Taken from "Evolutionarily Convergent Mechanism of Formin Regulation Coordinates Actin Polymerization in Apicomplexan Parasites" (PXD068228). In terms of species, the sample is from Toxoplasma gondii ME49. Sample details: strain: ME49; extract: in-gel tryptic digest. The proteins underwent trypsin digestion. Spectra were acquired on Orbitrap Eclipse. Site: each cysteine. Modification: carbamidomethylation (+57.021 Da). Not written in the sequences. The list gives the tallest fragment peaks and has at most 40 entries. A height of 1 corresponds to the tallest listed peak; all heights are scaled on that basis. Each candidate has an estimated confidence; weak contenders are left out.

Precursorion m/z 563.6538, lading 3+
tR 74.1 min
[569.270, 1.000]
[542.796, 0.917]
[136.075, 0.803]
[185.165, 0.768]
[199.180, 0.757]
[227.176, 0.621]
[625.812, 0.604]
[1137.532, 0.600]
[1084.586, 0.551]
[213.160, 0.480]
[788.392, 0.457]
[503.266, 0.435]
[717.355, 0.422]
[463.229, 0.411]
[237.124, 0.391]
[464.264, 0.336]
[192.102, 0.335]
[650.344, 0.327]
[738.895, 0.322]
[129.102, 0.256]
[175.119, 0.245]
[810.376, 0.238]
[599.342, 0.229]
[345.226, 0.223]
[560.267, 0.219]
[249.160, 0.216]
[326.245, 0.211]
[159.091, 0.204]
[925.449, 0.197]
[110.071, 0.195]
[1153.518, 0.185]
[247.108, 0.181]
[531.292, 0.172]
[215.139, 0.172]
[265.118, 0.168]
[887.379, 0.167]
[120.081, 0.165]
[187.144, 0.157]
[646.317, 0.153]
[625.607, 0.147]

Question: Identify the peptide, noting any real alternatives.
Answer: LVLLLPDHAADADAVR
ID confidence: probable, 90%

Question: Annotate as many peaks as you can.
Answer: 110.07 H immonium, 175.12 y1, 185.17 a2, 199.18 internal LL-CO, 213.16 b2, 227.18 internal LL, 326.25 b3, 345.23 y3, 463.23 y9(2+), 531.29 y5, 560.27 y11-H2O(2+), 569.27 y11(2+), 625.81 y12(2+), 646.32 y6, 717.36 y7, 738.90 y14(2+), 788.39 y8, 925.45 y9, 1137.53 y11

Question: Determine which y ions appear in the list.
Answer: y1, y3, y5, y6, y7, y8, y9, y11, y12 and y14.

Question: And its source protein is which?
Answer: Helicase-associated domain-containing protein (TGME49_215030, S8ESV7), residues 443 to 458.

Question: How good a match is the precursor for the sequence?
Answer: From the calculated m/z, 563.6492, an error of +8.2 ppm follows.

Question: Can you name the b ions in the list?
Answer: b2 and b3.